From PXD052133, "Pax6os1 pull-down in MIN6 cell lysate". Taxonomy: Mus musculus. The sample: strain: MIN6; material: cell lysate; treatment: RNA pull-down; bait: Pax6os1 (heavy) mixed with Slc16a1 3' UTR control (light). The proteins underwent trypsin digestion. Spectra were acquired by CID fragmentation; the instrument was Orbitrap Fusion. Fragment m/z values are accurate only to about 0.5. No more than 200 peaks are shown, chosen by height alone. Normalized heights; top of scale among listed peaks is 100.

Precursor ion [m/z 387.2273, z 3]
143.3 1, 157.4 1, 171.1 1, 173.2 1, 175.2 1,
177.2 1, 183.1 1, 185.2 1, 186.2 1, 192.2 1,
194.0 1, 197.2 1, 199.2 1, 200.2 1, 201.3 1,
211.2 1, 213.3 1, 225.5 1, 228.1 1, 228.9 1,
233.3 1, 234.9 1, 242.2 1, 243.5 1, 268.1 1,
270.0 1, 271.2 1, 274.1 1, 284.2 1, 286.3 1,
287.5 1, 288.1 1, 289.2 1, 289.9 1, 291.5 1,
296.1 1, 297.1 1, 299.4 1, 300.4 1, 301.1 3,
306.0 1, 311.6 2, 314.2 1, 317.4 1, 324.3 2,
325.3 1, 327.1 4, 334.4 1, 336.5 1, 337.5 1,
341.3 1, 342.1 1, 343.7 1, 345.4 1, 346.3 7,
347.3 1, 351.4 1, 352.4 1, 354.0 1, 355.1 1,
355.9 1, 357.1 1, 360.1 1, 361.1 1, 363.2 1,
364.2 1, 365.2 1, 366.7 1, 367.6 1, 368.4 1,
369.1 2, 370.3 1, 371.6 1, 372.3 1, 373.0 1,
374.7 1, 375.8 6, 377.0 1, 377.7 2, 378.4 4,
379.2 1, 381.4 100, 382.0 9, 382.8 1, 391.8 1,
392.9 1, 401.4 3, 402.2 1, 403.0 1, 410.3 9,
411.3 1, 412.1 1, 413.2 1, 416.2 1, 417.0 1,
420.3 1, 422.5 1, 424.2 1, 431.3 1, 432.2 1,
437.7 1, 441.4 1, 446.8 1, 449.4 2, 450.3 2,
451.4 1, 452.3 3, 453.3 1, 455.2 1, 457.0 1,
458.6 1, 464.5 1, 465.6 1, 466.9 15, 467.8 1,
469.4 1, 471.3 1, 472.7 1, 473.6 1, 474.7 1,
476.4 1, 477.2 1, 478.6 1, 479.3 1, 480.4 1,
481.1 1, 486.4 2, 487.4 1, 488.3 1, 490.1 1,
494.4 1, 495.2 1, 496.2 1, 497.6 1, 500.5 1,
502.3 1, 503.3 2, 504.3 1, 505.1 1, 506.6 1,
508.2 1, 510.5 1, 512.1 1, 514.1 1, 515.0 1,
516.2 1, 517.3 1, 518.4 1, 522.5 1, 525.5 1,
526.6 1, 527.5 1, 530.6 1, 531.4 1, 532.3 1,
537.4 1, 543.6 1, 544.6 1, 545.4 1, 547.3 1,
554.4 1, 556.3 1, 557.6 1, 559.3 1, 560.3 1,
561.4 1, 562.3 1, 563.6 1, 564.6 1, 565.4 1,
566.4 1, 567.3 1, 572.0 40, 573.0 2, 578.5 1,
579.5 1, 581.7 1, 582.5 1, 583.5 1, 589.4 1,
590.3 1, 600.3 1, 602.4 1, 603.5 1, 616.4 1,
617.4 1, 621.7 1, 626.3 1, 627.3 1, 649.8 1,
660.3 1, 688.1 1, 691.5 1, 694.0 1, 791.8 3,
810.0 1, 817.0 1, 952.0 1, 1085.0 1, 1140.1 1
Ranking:
1) QVLQLQASHK(+8) - high, 99%
Modifications: a heavy SILAC label on K10; Calculated monoisotopic mass: 1158.6601 Da; Intensity explained: 48%; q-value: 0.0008; Residues the ladder does not order: Q1-V2, L5-H9
Peak annotations: y6^2+ = 346.3; precursor-18^3+ = 381.4; y7-18^2+ = 401.4; y7^2+ = 410.3; b4-17 = 452.3; b4-17 isotope = 453.3; y8^2+ = 466.9; b9^2+ = 503.3